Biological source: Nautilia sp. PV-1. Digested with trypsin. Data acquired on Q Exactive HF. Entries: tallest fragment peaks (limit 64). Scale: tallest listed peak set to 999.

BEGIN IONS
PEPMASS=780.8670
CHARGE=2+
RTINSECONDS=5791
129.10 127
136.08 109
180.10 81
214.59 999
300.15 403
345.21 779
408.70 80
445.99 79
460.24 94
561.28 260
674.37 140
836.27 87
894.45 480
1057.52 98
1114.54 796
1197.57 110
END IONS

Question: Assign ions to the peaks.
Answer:
345.21  y3
460.24  y4
561.28  y5
674.37  y6
894.45  y8
1057.52  y9
1114.54  y10
300.15  b3
129.10  y1-H2O
1197.57  y11-CH4SO
136.08  immonium Y

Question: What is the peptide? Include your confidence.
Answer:
1. ADLM[Oxidation]GYGYLTDPTK (firm)